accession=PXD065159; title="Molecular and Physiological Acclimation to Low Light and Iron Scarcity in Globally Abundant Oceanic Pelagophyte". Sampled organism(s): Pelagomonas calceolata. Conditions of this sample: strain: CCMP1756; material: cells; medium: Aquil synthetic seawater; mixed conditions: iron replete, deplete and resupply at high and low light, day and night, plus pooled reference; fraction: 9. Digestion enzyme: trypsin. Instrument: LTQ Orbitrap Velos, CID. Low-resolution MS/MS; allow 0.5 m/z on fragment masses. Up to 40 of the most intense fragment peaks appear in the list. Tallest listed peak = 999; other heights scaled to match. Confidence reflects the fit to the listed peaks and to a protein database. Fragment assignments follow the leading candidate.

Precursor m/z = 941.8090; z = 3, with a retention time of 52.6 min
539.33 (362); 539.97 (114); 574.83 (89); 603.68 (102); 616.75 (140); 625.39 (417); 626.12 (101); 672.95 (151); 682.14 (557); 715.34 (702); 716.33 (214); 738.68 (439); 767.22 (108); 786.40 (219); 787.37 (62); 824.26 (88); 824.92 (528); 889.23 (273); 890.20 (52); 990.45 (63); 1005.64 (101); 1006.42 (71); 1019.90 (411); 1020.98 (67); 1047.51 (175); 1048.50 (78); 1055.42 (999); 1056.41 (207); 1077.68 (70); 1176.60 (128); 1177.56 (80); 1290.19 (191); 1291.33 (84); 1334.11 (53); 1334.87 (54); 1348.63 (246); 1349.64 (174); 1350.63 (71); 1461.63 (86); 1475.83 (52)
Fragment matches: 539.33: b6 2+ | 574.83: b7 2+ | 625.39: b8 2+ | 682.14: b9 2+ | 715.34: y6 | 716.33: y6 iso1 | 738.68: b10 2+ | 767.22: b11 2+ | 786.40: y7 | 787.37: y7 iso1 | 824.92: b12 2+ | 889.23: b13 2+ | 990.45: y9 | 1019.90: b16 2+ | 1047.51: y10 | 1048.50: y10 iso1 | 1055.42: b17 2+ | 1077.68: b6 | 1176.60: y11 | 1177.56: y11 iso1 | 1334.87: a9 | 1348.63: y13 | 1349.64: y13 iso1 | 1461.63: y14 | 1475.83: b10
Suggested sequence: (tmt)-NK(tmt)FGGDATLIGDEGGFAPPC(cam)DAR [confident]
PTMs: a TMT 6/10/11-plex tag on the N-terminus, a TMT 6/10/11-plex tag on K2 and carbamidomethylation on C20; Formula: C117[13C]8H193N31[15N]2O39S; Theoretical neutral mass: 2822.4063 Da; Error: -0.4 ppm; Explained intensity: 81%; Measured neutral mass: 2822.405 Da; Order taken from the database: N1-D6, G15-F16, P18-R23